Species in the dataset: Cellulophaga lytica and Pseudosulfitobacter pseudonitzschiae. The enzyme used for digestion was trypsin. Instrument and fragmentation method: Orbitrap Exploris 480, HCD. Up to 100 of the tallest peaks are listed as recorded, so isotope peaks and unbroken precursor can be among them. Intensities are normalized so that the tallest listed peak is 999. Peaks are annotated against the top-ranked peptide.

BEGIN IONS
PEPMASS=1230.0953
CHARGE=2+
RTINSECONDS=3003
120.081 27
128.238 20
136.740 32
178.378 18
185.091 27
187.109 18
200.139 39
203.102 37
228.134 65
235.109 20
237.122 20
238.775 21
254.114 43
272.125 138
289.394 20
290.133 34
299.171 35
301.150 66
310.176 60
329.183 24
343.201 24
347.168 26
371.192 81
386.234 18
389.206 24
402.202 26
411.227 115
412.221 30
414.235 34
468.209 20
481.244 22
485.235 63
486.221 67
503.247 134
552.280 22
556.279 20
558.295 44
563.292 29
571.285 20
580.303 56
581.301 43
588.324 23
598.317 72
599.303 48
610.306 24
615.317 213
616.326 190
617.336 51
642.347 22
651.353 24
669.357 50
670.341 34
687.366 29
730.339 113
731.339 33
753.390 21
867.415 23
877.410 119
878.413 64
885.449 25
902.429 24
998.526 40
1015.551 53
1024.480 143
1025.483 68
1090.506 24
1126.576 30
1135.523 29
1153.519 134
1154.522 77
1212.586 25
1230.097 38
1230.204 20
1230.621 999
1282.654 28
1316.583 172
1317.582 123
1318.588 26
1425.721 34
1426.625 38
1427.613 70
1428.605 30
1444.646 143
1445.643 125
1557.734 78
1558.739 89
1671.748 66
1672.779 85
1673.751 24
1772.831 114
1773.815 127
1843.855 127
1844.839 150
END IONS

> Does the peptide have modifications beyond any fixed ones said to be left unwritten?
Negative.

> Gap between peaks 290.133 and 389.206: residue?
The interval measures 99.073 and matches valine (V), residue mass 99.068.

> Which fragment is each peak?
[(310.176, "y2"), (411.227, "y3"), (558.295, "y4"), (615.317, "y5"), (730.339, "y6"), (877.410, "y7"), (1024.480, "y8"), (1153.519, "y9"), (1316.583, "y10"), (1444.646, "y11"), (1557.734, "y12"), (1671.748, "y13"), (1772.831, "y14"), (1843.855, "y15"), (203.102, "b2"), (290.133, "b3"), (389.206, "b4"), (503.247, "b5"), (687.366, "b7"), (1015.551, "b10"), (1135.523, "y9-H2O"), (1426.625, "y11-H2O"), (1427.613, "y11-NH3"), (185.091, "b2-H2O"), (272.125, "b3-H2O"), (371.192, "b4-H2O"), (485.235, "b5-H2O"), (486.221, "b5-NH3"), (598.317, "b6-H2O"), (599.303, "b6-NH3"), (669.357, "b7-H2O"), (670.341, "b7-NH3"), (885.449, "b9-NH3"), (998.526, "b10-NH3"), (1126.576, "b11-NH3"), (1230.097, "parent²⁺"), (187.109, "SV internal"), (200.139, "NI-CO internal"), (228.134, "NI internal"), (299.171, "NIA internal"), (301.150, "SVN internal"), (329.183, "TNL internal"), (402.202, "TSVN internal"), (414.235, "SVNI internal"), (120.081, "Imm-F"), (731.339, "y6 M+1"), (878.413, "y7 M+1"), (1025.483, "y8 M+1"), (1154.522, "y9 M+1"), (1317.582, "y10 M+1"), (1318.588, "y10 M+2"), (1428.605, "y11-NH3 M+1"), (1445.643, "y11 M+1"), (1558.739, "y12 M+1")]

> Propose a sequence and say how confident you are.
1) TTSVNIATNLQYEFFDGFTYK, probability 99%

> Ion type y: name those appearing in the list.
y2, y3, y4, y5, y6, y7, y8, y9, y10, y11, y12, y13, y14 and y15.

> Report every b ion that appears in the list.
b2, b3, b4, b5, b7 and b10.

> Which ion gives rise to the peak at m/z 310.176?
The signal at m/z 310.176 corresponds to y2, namely the last 2 residues (YK), charge 1+.

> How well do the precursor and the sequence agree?
Error +2.8 ppm vs. calculated m/z 1230.0919.